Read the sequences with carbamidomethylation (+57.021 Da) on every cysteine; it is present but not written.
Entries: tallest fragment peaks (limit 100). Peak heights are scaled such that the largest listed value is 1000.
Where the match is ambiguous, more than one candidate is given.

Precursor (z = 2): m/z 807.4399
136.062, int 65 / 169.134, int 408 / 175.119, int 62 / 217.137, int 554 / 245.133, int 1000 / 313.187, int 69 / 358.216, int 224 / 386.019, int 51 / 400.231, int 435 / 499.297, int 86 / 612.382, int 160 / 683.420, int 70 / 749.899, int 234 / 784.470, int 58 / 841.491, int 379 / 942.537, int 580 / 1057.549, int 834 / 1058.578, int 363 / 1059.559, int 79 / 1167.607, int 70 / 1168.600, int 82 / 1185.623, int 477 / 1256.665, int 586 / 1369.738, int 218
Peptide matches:
1) LMIAQDTGTAIVGPAR	99%
Elemental formula: C69H120N20O22S
Calculated monoisotopic mass: 1612.8607 Da
Explained intensity: 83%
Backbone bonds with an ion: 12 of 15
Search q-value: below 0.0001
Protein match: peptidoglycan lytic exotransglycosylase (BruAb1_2050, Q57AI3)
Location: 319-334
Species: Brucella abortus
Precursor neutral mass: 1612.865 Da
Residues whose order the peaks leave open: L1-M2, G13-A15
Fragment assignments: y1 +R (175.119); y4 +GPA (400.231); y5 +V (499.297); y6 +I (612.382); y7 +A (683.420); y8 +T (784.470); y9 +G (841.491); y10 +T (942.537); y11 +D (1057.549); y12 +Q (1185.623); y13 +A (1256.665); y14 +I (1369.738); b2 +LM (245.133); b3 +I (358.216); y12-H2O (1167.607); y12-NH3 (1168.600); a2 (217.137); internal-IAQ (313.187)

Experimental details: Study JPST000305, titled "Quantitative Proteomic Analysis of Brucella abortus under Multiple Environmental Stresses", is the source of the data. Sample species: Brucella abortus. For digestion, trypsin was used. Instrument of acquisition: Q Exactive.